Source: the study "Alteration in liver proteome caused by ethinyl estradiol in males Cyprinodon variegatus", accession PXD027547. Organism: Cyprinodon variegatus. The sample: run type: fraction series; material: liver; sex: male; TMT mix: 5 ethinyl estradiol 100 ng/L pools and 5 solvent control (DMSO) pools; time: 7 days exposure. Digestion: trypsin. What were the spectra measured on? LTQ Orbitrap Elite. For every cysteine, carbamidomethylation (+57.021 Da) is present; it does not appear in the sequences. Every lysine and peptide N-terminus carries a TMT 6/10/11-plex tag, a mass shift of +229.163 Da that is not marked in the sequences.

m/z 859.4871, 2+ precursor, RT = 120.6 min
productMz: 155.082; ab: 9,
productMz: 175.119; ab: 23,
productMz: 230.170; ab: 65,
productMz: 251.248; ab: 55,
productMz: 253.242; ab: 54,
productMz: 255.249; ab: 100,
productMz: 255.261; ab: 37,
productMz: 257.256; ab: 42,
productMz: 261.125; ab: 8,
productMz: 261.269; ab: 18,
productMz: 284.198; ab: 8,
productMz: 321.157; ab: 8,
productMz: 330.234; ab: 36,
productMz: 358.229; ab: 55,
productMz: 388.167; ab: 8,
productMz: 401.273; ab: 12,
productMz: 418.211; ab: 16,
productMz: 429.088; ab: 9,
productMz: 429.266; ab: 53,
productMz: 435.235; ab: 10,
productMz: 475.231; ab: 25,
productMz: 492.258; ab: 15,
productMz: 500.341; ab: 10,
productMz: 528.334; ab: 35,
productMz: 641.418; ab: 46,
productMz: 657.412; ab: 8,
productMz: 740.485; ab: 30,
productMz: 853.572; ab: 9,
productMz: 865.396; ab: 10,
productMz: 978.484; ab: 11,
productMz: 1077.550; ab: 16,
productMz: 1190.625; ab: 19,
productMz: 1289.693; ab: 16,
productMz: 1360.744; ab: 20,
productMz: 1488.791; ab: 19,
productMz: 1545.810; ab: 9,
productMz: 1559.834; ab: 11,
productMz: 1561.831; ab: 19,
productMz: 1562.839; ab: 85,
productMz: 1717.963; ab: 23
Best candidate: QAVIVLNCVGPYR, 99%
Modified residues: only the fixed ones | Molecular formula: C74[13C]4H129N20[15N]O20S | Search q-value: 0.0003 | Species: Cyprinodon variegatus
Matched peaks:
175.119	y1
435.235	y3
492.258	y4
865.396	y7
978.484	y8
1077.550	y9
1190.625	y10
1289.693	y11
1360.744	y12
358.229	b1
429.266	b2
528.334	b3
641.418	b4
740.485	b5
853.572	b6
321.157	y2-NH3
418.211	y3-NH3
475.231	y4-NH3
330.234	a1
401.273	a2
500.341	a3
1717.963	precursor
155.082	internal GP
261.125	internal PY
284.198	internal AVI
388.167	internal LNC
230.170	tag ion